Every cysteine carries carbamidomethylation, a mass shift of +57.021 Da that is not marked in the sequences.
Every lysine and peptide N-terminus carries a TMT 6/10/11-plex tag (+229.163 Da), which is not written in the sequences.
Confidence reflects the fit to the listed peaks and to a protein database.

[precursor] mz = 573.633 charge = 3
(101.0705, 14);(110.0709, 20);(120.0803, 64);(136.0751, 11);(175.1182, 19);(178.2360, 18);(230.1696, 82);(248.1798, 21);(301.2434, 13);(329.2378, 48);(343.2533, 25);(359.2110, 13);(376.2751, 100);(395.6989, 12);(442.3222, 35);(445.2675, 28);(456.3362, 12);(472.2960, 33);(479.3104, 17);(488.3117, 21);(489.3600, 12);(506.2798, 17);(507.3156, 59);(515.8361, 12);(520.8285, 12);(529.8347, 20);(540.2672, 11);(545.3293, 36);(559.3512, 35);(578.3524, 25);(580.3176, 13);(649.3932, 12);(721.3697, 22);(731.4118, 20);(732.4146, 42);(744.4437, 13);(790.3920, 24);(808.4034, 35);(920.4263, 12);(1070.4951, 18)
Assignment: EFSQSFDAAMK
Reliability: 99%
Mods: only the fixed ones; Elemental formula: C71[13C]8H121N15[15N]2O23S; Share of listed intensity explained: 46%; Backbone bonds with an ion: 8 of 10; Organism: Felis catus; Precursor neutral mass: 1717.877 Da; Order taken from the database: S3-Q4, F6-D7
Peak identities:
(101.0705, 14) <imm Q>;(110.0709, 20) <?>;(120.0803, 64) <imm F>;(136.0751, 11) <?>;(175.1182, 19) <?>;(178.2360, 18) <?>;(230.1696, 82) <intact tag>;(248.1798, 21) <?>;(301.2434, 13) <?>;(329.2378, 48) <?>;(343.2533, 25) <?>;(359.2110, 13) <b1>;(376.2751, 100) <y1>;(395.6989, 12) <?>;(442.3222, 35) <?>;(445.2675, 28) <?>;(456.3362, 12) <?>;(472.2960, 33) <?>;(479.3104, 17) <?>;(488.3117, 21) <?>;(489.3600, 12) <?>;(506.2798, 17) <b2>;(507.3156, 59) <y2>;(515.8361, 12) <?>;(520.8285, 12) <?>;(529.8347, 20) <?>;(540.2672, 11) <?>;(545.3293, 36) <?>;(559.3512, 35) <?>;(578.3524, 25) <y3>;(580.3176, 13) <?>;(649.3932, 12) <y4>;(721.3697, 22) <b4>;(731.4118, 20) <?>;(732.4146, 42) <?>;(744.4437, 13) <?>;(790.3920, 24) <b5-H2O>;(808.4034, 35) <b5>;(920.4263, 12) <?>;(1070.4951, 18) <b7>

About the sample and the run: Sampled organism(s): Felis catus. The sample: material: kidney cortex. Protease for the digest: trypsin. MS used: Orbitrap Fusion Lumos.